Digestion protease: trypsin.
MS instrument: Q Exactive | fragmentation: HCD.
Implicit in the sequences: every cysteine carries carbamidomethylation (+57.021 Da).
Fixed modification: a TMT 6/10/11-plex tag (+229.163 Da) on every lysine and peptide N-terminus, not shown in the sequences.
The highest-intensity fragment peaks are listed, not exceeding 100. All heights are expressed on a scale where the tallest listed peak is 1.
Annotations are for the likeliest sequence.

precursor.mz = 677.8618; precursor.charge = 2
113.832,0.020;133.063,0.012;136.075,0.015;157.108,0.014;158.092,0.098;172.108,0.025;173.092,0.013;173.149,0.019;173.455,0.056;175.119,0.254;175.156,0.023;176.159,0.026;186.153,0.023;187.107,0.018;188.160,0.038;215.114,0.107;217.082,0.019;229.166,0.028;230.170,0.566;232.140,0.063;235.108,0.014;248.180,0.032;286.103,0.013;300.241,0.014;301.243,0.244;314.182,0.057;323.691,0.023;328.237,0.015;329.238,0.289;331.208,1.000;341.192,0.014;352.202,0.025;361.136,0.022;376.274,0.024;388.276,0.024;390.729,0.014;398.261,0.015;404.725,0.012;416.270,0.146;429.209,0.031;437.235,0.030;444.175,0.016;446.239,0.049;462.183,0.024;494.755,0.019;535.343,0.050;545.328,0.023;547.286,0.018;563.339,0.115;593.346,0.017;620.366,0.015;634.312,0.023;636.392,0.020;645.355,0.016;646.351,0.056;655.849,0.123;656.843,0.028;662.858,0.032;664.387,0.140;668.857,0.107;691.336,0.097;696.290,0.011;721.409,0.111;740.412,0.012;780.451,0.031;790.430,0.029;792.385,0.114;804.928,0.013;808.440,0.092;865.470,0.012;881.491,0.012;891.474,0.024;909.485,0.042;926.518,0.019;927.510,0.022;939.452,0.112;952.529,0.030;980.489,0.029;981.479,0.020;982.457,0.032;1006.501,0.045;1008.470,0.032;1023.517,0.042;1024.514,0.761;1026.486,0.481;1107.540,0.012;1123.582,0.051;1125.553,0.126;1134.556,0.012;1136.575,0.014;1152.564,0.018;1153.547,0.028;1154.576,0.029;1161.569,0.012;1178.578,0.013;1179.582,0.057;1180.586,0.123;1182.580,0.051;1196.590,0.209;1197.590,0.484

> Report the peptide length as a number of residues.
Its length is 11 residues.

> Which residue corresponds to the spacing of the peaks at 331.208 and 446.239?
The peaks are 115.031 apart, matching aspartate (D) with residue mass 115.027.

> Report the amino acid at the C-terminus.
R, arginine.

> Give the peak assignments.
y1 at 175.119, y2 at 232.140, y3 at 331.208, y4 at 446.239, y5 at 547.286, y6 at 634.312, y7 at 691.336, y8 at 792.385, y9 at 939.452, y10 at 1026.486, b1 at 329.238, b2 at 416.270, b3 at 563.339, b4 at 664.387, b5 at 721.409, b6 at 808.440, b7 at 909.485, b8 at 1024.514, b9 at 1123.582, y1-H2O at 157.108, y1-NH3 at 158.092, y2-NH3 at 215.114, y3-NH3 at 314.182, y4-NH3 at 429.209, y10-H2O at 1008.470, b2-H2O at 398.261, b3-H2O at 545.328, b6-H2O at 790.430, b7-H2O at 891.474, b8-H2O at 1006.501, a1 at 301.243, a2 at 388.276, a3 at 535.343, a4 at 636.392, a7 at 881.491, precursor-H2O++ at 668.857, int. TD at 217.082, int. SF at 235.108, int. GSTD at 361.136, whole tag at 230.170

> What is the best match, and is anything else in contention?
VSFTGSTDVGR (prob. 99%)

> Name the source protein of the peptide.
Aldehyde dehydrogenase family 2 member C4 (ALDH2C4, Q56YU0), residues 241 to 251 (other genes whose proteins hold it: 1).

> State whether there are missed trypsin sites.
None present.